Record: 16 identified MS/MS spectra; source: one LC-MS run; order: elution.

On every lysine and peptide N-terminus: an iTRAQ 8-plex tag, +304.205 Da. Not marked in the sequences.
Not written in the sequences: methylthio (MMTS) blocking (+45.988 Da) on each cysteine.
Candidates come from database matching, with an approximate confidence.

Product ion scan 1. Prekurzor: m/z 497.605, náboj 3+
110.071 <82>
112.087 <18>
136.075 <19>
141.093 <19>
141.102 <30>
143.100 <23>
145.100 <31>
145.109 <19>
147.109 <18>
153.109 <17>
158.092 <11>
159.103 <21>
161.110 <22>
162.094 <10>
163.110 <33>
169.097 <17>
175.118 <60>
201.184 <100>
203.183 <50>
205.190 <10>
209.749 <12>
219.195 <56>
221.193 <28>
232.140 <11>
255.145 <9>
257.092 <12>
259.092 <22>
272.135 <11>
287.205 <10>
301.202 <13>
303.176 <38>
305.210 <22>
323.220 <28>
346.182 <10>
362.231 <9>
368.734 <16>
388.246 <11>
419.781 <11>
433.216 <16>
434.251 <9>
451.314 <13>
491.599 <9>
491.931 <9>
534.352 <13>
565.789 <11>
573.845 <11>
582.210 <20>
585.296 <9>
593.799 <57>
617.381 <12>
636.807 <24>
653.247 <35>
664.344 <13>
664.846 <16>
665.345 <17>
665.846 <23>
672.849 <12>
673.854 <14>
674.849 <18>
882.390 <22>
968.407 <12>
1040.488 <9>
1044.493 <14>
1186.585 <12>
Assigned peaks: 175.118: y1; 346.182: y3; 433.216: y4; 582.210: y5; 653.247: y6; 419.781: b2++; 158.092: y1-NH3; 272.135: y2-NH3; 491.599: p-H2O+++; 491.931: p-NH3+++; 112.087: immonium R-NH3; 305.210: cleaved tag
Match: TKACSGNR (very likely, 90%)
Protein match: Thaumatin-like protein (LOC123106357, A0A3B6KCF5) | Protein's organism: Triticum aestivum

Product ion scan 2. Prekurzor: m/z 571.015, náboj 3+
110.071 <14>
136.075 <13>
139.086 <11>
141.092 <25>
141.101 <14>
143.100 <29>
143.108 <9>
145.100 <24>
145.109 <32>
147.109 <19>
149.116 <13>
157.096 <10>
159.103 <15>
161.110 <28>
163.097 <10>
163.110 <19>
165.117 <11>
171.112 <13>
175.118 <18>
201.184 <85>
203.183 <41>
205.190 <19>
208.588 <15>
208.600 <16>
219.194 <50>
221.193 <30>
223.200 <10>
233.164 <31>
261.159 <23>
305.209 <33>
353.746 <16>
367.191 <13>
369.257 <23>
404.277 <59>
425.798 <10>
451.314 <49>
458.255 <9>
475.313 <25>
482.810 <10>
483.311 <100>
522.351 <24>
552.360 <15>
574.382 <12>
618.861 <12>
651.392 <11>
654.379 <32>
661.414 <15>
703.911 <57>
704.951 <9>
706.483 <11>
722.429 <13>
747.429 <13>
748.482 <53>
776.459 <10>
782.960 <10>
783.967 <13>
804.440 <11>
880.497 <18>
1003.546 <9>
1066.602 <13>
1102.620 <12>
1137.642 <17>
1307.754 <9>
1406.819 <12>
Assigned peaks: 451.314: y1; 706.483: y3; 353.746: y3++; 1066.602: y7; 1137.642: y8; 618.861: y9++; 1307.754: y10; 654.379: y10++; 404.277: b1; 475.313: b2; 574.382: b3; 305.209: cleaved tag
Match: VAVASSADRVK (near certain, 99%)

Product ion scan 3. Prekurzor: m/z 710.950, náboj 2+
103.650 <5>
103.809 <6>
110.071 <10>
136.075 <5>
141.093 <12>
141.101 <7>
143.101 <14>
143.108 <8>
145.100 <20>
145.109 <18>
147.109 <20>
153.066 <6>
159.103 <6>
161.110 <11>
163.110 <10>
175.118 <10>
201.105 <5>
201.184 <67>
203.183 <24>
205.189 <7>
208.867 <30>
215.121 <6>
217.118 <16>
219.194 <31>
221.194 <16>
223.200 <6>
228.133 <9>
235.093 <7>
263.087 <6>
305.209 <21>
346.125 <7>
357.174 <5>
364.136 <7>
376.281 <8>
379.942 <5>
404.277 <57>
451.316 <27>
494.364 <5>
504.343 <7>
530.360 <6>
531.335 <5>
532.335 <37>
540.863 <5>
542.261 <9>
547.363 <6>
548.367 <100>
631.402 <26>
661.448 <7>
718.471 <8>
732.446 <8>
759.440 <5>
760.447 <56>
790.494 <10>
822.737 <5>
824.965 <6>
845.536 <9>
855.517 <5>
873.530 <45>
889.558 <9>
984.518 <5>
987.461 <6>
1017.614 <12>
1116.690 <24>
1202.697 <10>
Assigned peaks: 451.316: y1; 548.367: y2; 661.448: y3; 790.494: y4; 889.558: y5; 1017.614: y6; 404.277: b1; 532.335: b2; 631.402: b3; 760.447: b4; 873.530: b5; 531.335: y2-NH3; 855.517: b5-H2O; 376.281: a1; 504.343: a2; 732.446: a4; 845.536: a5; 228.133: internal QV; 357.174: internal QVE; 305.209: cleaved tag
Match: VQVEIPK (near certain, 99%)

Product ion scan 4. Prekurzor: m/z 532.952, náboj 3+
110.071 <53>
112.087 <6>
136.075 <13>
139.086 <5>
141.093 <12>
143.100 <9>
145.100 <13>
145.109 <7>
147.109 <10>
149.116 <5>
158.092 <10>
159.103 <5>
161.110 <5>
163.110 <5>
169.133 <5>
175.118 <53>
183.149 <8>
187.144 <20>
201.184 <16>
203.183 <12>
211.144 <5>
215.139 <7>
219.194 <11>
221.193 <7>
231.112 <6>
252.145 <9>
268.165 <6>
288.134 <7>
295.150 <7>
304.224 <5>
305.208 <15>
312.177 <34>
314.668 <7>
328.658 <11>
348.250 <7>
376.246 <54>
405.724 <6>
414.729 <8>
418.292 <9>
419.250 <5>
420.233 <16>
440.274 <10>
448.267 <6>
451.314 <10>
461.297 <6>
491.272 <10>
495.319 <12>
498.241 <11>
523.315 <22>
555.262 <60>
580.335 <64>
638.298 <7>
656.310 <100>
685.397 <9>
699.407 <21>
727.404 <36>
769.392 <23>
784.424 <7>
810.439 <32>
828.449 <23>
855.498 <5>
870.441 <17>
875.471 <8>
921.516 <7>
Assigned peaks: 175.118: y1; 312.177: y2; 498.241: y4; 555.262: y5; 656.310: y6; 328.658: y6++; 769.392: y7; 870.441: y8; 376.246: b1; 523.315: b2; 580.335: b3; 727.404: b4; 828.449: b5; 158.092: y1-NH3; 295.150: y2-NH3; 638.298: y6-H2O; 810.439: b5-H2O; 348.250: a1; 495.319: a2; 699.407: a4; 187.144: internal TI-CO; 215.139: internal TI; 110.071: immonium H; 112.087: immonium R-NH3
Match: AFGFTITGGEHR (near certain, 99%)

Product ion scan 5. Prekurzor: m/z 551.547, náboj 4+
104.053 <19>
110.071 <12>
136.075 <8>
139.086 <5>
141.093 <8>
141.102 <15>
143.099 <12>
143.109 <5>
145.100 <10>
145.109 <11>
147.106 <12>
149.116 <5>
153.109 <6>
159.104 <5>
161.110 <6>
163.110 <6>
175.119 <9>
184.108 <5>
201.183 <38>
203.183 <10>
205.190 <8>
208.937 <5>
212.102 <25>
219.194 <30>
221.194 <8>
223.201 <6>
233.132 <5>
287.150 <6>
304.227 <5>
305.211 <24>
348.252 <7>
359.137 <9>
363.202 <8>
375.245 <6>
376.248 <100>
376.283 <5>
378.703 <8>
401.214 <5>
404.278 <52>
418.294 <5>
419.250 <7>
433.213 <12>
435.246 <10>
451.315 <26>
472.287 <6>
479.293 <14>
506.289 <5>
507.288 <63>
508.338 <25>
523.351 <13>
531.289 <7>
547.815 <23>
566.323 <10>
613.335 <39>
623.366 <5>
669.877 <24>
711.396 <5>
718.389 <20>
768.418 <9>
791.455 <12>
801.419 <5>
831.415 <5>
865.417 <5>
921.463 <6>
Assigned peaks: 451.315: y1; 508.338: y2; 623.366: y3; 791.455: y5; 547.815: y7++; 613.335: y8++; 669.877: y9++; 376.248: b1; 507.288: b2; 718.389: b4; 865.417: b5; 801.419: b5-CH4SO; 348.252: a1; 479.293: a2; 184.108: internal PN-CO; 212.102: internal PN; 359.137: internal PNM(ox); 104.053: immonium M; 305.211: cleaved tag
Match: AMPNM(ox)LMFRPADGK (near certain, 99%)

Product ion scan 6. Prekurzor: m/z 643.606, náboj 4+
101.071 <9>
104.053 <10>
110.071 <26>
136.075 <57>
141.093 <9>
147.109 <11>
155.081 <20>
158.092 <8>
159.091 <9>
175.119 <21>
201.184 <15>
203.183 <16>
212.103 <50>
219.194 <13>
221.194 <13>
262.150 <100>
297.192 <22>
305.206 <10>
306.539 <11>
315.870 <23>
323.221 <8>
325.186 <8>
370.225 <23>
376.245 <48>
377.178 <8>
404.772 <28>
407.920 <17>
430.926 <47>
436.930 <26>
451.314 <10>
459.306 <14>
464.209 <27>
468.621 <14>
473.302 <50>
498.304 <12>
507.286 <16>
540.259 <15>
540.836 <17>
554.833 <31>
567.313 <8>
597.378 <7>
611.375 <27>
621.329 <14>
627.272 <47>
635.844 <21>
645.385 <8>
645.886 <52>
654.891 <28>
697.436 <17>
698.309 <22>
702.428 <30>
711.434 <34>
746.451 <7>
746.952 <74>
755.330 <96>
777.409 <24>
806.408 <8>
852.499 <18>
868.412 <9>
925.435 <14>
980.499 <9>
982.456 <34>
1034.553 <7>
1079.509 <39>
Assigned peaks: 175.119: y1; 262.150: y2; 377.178: y3; 464.209: y4; 627.272: y5; 698.309: y6; 755.330: y7; 868.412: y8; 925.435: y9; 982.456: y10; 1079.509: y11; 540.259: y11++; 376.245: b1; 404.772: b2++; 473.302: b3++; 315.870: b3+++; 554.833: b4++; 370.225: b4+++; 611.375: b5++; 407.920: b5+++; 654.891: b6++; 436.930: b6+++; 711.434: b7++; 746.952: b8++; 498.304: b8+++; 852.499: b11++; 158.092: y1-NH3; 645.886: b6-H2O++; 702.428: b7-H2O++; 155.081: internal PG; 212.103: internal PGG; 325.186: internal PGGL; 110.071: immonium H; 136.075: immonium Y
Match: AKHYLSLAPGGLGAYSDSR (near certain, 99%)

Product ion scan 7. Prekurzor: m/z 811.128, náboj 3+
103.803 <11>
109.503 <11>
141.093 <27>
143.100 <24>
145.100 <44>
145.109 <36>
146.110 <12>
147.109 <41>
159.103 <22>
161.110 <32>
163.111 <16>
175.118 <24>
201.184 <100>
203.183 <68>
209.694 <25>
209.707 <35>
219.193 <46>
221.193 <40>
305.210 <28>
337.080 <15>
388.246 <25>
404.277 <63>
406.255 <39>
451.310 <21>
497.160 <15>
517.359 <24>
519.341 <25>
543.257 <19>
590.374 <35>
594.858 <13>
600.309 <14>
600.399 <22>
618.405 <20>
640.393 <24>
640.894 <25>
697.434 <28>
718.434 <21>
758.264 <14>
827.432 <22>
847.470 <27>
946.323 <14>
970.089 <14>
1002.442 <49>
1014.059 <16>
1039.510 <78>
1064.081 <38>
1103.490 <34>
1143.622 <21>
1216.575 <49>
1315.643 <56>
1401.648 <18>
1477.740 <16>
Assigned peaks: 451.310: y1; 600.309: y2; 827.432: y4; 1039.510: y6; 406.255: b1; 519.341: b2; 590.374: b3; 718.434: b4; 847.470: b5; 640.393: b6++; 305.210: cleaved tag; 640.894: b6++ 13C
Match: TIAQEKLPDLNCK (near certain, 99%)

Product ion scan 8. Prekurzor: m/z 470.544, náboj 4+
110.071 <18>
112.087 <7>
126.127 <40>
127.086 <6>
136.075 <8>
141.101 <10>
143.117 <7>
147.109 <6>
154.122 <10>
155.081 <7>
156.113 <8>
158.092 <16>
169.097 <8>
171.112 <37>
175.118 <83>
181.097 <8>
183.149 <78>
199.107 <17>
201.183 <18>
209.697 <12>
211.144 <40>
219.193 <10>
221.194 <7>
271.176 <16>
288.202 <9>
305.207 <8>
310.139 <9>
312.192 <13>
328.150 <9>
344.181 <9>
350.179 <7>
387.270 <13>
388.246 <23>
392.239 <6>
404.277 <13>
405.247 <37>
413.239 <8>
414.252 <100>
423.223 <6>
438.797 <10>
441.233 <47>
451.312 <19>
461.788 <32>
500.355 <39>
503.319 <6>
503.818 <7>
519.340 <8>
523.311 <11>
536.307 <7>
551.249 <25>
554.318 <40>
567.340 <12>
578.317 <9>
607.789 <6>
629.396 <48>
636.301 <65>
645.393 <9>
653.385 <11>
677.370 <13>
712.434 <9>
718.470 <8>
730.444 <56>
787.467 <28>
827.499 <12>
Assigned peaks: 175.118: y1; 438.797: y5++; 503.319: y6++; 645.393: y9++; 519.340: b2; 158.092: y1-NH3; 629.396: b4-H2O; 112.087: immonium R-NH3; 503.818: y6++ 13C
Match: TIAGNLEGLVKR (very likely, 90%)

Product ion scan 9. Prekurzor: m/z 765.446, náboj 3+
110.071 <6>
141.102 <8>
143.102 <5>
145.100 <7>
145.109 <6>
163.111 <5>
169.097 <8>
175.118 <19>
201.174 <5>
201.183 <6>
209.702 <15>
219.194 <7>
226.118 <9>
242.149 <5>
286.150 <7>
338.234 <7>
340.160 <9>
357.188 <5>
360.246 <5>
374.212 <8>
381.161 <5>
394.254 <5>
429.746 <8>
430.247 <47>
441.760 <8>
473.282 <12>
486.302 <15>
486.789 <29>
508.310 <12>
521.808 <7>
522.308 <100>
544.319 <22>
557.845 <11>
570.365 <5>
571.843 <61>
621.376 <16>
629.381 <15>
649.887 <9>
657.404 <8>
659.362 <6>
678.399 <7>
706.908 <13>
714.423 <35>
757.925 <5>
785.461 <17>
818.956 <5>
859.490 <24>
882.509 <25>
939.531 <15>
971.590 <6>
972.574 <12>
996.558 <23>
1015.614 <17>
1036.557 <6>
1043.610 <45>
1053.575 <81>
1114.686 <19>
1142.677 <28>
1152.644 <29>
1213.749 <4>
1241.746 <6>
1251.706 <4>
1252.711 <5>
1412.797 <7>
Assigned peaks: 175.118: y1; 374.212: y3; 473.282: y4; 544.319: y5; 657.404: y6; 714.423: y7; 785.461: y8; 882.509: y9; 441.760: y9++; 939.531: y10; 996.558: y11; 1053.575: y12; 1152.644: y13; 1251.706: y14; 859.490: b5; 430.247: b5++; 972.574: b6; 486.789: b6++; 1043.610: b7; 522.308: b7++; 1142.677: b8; 571.843: b8++; 1241.746: b9; 621.376: b9++; 649.887: b10++; 678.399: b11++; 1412.797: b12; 706.908: b12++; 286.150: y2-NH3; 357.188: y3-NH3; 1036.557: y12-NH3; 1015.614: a7; 1114.686: a8; 1213.749: a9; 141.102: internal PA-CO; 169.097: internal PA; 226.118: internal GPA; 242.149: internal AGL; 1252.711: y14 13C
Match: SRPVDLAVVGGGPAGLAVAQR (near certain, 99%)

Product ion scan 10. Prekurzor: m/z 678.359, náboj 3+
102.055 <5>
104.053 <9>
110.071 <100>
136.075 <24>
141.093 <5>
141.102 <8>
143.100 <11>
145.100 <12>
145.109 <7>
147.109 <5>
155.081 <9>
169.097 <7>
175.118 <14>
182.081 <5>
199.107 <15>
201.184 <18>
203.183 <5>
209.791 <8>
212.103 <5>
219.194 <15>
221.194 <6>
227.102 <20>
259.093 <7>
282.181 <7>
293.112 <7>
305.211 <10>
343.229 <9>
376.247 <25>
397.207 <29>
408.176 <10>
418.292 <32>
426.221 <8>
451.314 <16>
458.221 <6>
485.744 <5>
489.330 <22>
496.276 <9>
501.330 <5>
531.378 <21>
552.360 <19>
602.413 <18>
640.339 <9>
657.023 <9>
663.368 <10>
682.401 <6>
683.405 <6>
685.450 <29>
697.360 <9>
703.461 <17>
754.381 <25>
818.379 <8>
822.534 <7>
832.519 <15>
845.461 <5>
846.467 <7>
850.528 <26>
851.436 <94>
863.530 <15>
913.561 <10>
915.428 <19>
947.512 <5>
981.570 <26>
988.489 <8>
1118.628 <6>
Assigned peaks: 175.118: y1; 818.379: y8; 915.428: y9; 458.221: y9++; 376.247: b1; 489.330: b2; 602.413: b3; 703.461: b4; 850.528: b5; 981.570: b6; 1118.628: b7; 640.339: y6-CH4SO; 697.360: y7-CH4SO; 754.381: y8-CH4SO; 851.436: y9-CH4SO; 426.221: y9-CH4SO++; 988.489: y10-CH4SO; 685.450: b4-H2O; 832.519: b5-H2O; 822.534: a5; 657.023: p-CH4SO+++; 212.103: internal PGG; 102.055: immonium E; 104.053: immonium M; 110.071: immonium H; 305.211: cleaved tag
Match: ALLTFMHPGGPGEVM(ox)R (near certain, 98%)

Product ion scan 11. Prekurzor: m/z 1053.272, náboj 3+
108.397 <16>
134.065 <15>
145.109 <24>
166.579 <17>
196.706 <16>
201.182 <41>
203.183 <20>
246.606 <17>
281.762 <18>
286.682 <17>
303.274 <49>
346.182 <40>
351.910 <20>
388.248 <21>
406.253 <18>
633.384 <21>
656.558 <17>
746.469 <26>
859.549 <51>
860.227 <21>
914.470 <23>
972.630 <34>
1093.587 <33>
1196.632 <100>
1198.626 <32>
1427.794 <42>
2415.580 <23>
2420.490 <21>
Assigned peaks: 346.182: y4; 1196.632: y13; 1093.587: y20++; 406.253: b1; 633.384: b4; 746.469: b5; 859.549: b6; 972.630: b7
Match: TIGGILLPSSAQSKPQGGEIVAVGGGR (very likely, 90%)

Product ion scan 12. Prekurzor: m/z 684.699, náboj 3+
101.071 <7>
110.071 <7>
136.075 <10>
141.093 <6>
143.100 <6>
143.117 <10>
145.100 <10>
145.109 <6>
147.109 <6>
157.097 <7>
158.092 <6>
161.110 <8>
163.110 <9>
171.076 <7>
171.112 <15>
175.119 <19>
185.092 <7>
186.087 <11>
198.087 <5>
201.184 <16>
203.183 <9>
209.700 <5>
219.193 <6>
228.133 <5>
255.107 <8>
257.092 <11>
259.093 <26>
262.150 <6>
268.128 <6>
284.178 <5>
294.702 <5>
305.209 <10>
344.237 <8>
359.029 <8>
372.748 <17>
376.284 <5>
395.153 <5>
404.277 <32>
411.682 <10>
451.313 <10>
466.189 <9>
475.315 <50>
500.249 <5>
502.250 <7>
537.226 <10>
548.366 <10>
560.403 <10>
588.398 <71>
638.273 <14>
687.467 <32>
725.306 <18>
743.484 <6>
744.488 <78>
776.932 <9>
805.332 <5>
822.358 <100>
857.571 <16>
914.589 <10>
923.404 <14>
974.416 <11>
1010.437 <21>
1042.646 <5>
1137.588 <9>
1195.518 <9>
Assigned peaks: 175.119: y1; 395.153: y3; 466.189: y4; 537.226: y5; 638.273: y6; 725.306: y7; 822.358: y8; 411.682: y8++; 923.404: y9; 1010.437: y10; 1195.518: y12; 404.277: b1; 475.315: b2; 588.398: b3; 687.467: b4; 744.488: b5; 857.571: b6; 914.589: b7; 1042.646: b8; 158.092: y1-NH3; 805.332: y8-NH3; 376.284: a1; 560.403: a3; 143.117: internal GL-CO; 157.097: internal VG; 171.112: internal GL; 185.092: internal PS; 186.087: internal GQ; 228.133: internal GLG; 101.071: immonium Q
Match: VALVGLGQSTPSTAAACR (near certain, 99%)
Protein match: Cytosol aminopeptidase domain-containing protein (CFC21_094224, A0A9R1LMP6) | Protein's organism: Triticum aestivum

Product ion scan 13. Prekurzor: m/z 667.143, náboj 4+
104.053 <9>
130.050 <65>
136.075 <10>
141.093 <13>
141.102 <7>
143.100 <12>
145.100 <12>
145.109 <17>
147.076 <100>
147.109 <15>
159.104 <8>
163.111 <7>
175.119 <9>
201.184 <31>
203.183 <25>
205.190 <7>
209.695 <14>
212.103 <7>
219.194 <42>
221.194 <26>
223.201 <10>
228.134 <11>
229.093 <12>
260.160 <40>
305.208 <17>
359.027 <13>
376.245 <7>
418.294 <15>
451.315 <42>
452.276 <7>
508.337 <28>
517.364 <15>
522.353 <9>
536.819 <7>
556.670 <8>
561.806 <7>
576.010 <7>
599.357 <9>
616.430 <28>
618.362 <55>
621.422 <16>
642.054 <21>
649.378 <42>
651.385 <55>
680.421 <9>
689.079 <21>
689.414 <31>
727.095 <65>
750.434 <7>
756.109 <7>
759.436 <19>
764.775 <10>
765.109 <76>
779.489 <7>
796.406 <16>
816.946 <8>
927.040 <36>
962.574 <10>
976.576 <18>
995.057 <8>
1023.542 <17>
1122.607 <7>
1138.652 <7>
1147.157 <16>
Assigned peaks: 147.076: y1; 260.160: y2; 452.276: b1; 556.670: b10+++; 599.357: b12+++; 927.040: b13++; 618.362: b13+++; 976.576: b14++; 651.385: b14+++; 689.079: b15+++; 727.095: b16+++; 1147.157: b17++; 765.109: b17+++; 130.050: y1-NH3; 1138.652: b17-NH3++; 228.134: internal IN; 229.093: internal NN; 689.414: b15+++ 13C
Match: FAIREGGKTVGAGVINNIIQ (near certain, 98%)

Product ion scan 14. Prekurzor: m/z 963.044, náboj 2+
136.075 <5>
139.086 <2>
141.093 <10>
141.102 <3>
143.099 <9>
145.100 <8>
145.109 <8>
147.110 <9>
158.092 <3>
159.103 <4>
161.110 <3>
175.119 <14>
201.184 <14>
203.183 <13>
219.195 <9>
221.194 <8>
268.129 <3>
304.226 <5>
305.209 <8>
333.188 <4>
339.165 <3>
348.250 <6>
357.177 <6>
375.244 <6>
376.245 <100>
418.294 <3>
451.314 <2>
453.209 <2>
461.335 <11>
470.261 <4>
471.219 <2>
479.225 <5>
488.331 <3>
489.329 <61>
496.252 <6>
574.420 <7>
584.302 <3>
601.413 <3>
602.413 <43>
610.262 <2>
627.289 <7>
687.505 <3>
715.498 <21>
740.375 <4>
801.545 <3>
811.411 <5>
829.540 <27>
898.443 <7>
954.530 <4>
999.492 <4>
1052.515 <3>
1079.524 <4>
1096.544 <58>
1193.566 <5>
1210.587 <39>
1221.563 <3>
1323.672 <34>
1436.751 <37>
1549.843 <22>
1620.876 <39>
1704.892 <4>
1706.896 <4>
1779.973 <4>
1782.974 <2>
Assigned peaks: 175.119: y1; 333.188: y3; 496.252: y4; 627.289: y5; 740.375: y6; 811.411: y7; 898.443: y8; 999.492: y9; 1096.544: y10; 1210.587: y11; 1323.672: y12; 1436.751: y13; 1549.843: y14; 376.245: b1; 489.329: b2; 602.413: b3; 715.498: b4; 829.540: b5; 158.092: y1-NH3; 479.225: y4-NH3; 610.262: y5-NH3; 1079.524: y10-NH3; 1193.566: y11-NH3; 348.250: a1; 461.335: a2; 574.420: a3; 687.505: a4; 801.545: a5; 954.530: p-NH3++; 357.177: internal PTSA; 470.261: internal PTSAI; 136.075: immonium Y; 305.209: cleaved tag
Match: AILLNPTSAIMYGTR (near certain, 99%)

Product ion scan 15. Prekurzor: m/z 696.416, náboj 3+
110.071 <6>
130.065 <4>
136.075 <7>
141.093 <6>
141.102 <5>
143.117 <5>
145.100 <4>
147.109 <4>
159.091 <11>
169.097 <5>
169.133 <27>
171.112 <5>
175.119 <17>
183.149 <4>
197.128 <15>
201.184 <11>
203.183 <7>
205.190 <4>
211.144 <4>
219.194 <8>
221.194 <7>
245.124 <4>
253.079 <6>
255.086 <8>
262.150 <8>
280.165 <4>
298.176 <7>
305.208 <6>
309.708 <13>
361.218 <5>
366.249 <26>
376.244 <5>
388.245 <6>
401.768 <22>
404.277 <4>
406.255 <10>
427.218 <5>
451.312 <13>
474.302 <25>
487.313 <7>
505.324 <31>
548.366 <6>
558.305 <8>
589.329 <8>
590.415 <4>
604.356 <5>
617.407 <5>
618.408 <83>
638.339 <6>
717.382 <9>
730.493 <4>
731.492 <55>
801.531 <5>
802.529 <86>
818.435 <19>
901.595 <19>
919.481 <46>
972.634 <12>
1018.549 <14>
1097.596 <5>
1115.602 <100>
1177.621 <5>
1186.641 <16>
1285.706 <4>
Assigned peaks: 175.119: y1; 262.150: y2; 361.218: y3; 474.302: y4; 589.329: y5; 717.382: y6; 818.435: y7; 919.481: y8; 1018.549: y9; 1115.602: y10; 558.305: y10++; 1186.641: y11; 1285.706: y12; 406.255: b1; 505.324: b2; 618.408: b3; 731.492: b4; 802.529: b5; 901.595: b6; 972.634: b7; 245.124: y2-NH3; 1097.596: y10-H2O; 487.313: b2-H2O; 590.415: a3; 141.102: internal AP-CO; 143.117: internal AV-CO; 169.097: internal AP; 169.133: internal PV-CO; 171.112: internal AV; 197.128: internal PV; 280.165: internal PVT-H2O; 298.176: internal PVT
Match: TVLLAVAPVTTQDLVSR (near certain, 99%)

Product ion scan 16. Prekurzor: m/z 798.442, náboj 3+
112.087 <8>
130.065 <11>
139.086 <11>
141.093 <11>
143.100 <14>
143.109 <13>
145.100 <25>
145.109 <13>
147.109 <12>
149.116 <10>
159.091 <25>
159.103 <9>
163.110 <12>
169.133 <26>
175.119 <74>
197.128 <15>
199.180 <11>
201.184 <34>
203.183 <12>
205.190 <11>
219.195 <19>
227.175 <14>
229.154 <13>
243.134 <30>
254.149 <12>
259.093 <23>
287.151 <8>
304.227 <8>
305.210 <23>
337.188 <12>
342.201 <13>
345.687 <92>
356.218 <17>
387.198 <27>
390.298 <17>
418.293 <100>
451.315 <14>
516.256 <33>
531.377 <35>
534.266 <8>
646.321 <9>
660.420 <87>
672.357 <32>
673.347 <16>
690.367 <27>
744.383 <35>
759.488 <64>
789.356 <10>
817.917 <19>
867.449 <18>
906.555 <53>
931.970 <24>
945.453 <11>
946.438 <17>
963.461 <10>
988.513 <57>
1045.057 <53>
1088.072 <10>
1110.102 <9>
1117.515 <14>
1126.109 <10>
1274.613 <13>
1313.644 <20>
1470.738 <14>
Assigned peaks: 175.119: y1; 387.198: y3; 690.367: y5; 345.687: y5++; 963.461: y8; 646.321: y12++; 744.383: y14++; 817.917: y15++; 867.449: y16++; 931.970: y17++; 988.513: y18++; 418.293: b1; 531.377: b2; 660.420: b3; 759.488: b4; 906.555: b5; 1110.102: b18++; 672.357: y5-H2O; 673.347: y5-NH3; 945.453: y8-H2O; 946.438: y8-NH3; 1274.613: y12-NH3; 1470.738: y14-NH3; 390.298: a1; 169.133: internal PV-CO; 197.128: internal PV; 243.134: internal IE; 254.149: internal PVG; 342.201: internal IEV; 516.256: internal DFRP; 112.087: immonium R-NH3; 305.210: cleaved tag
Match: IIEVFPVGTAVTGDFRPDR (near certain, 99%)
Protein match: Subtilisin-chymotrypsin inhibitor-2A (A0A3B6ECD1) | Protein's organism: Triticum aestivum

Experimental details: The sample was sourced from Triticum aestivum. Sample conditions: strain: near-isogenic line pair qDSI.4B.1-8; material: flag leaf; time: 7 days after anthesis; fraction: 8. The digesting enzyme was trypsin. MS instrument: Q Exactive HF.